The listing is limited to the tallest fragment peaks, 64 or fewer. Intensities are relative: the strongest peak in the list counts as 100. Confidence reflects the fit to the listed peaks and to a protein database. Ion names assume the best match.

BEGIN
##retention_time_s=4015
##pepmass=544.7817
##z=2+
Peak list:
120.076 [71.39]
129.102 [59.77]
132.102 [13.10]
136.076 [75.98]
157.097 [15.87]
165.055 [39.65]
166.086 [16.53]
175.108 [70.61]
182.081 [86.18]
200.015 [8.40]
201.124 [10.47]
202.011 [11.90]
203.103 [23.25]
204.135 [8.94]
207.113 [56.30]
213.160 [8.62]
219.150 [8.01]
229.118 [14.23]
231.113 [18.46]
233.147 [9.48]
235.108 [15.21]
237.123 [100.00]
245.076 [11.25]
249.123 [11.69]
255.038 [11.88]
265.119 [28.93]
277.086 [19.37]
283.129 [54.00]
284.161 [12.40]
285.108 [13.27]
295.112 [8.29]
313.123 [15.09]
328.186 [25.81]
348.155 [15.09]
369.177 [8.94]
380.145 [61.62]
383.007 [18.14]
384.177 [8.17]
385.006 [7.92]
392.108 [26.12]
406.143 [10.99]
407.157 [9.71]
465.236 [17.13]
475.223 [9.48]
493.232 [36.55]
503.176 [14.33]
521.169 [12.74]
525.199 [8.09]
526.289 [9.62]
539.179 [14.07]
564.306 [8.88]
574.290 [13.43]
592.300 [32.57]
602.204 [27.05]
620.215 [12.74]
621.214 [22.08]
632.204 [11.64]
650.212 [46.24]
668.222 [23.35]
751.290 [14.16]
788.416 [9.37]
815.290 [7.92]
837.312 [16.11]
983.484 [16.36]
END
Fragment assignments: imm Y 136.076; y1+ 182.081; a2+ 237.123; b2+ 265.119; y2+ 283.129; DIV internal 328.186; b3+ 380.145; y3+ 384.177; a4+ 465.236; b4-H2O+ 475.223; b4+ 493.232; a5+ 564.306; b5-H2O+ 574.290; b5+ 592.300; b7-H2O+ 788.416
Sequence: TYDIVITTY
Estimated probability: 99%
Molecular formula: C51H77N9O17
Error: +4.7 ppm
Cleavages seen: 7 of 8
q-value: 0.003
From protein: Transcription termination factor 2 (TTF2, Q9UNY4)
Residues: 688-696
Species: Homo sapiens

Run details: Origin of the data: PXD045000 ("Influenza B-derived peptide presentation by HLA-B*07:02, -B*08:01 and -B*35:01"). The material is from Homo sapiens. Cryomilled cell lysis, HLA-I immunoaffinity purification with W6/32, acid elution, RP-HPLC fractionation pooled into 9 pools, iRT peptides spiked; DDA LC-MS/MS on Q Exactive Plus. Sample conditions: strain: C1R.B*35:01; material: B-lymphoblastoid cells; genotype: transfected with HLA-B*35:01; treatment: uninfected; extract: HLA class I peptides immunopurified with W6/32 antibody; fraction: pool 3. Keep in mind that nobody digested this sample with a protease before measuring it.